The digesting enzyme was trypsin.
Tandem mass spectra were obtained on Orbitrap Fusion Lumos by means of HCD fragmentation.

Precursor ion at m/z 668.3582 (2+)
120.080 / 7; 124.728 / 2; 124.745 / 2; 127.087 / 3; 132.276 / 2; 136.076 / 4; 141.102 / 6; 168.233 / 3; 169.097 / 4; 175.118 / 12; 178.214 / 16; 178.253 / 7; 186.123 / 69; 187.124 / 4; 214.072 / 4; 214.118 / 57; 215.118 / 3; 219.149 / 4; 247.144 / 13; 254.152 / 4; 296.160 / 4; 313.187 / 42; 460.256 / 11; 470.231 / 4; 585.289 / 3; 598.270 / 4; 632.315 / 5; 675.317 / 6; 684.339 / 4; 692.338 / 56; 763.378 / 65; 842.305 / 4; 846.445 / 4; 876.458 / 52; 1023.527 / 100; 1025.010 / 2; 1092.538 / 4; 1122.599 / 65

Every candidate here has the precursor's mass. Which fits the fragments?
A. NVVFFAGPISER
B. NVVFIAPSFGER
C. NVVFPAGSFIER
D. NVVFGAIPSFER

Option B. The b and y ion matches total 7 for A, 9 for B, 7 for C and 7 for D.

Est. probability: 0.99
Fragment annotation:
1023.527 → y9+
186.123 → a2+
763.378 → y7+
1122.599 → y10+
214.118 → b2+
692.338 → y6+
876.458 → y8+
313.187 → b3+
247.144 → int VF
175.118 → y1+
460.256 → b4+
120.080 → imm(F)
675.317 → y6-NH3+
141.102 → int AP-CO
219.149 → int VF-CO
169.097 → int AP
296.160 → b3-NH3+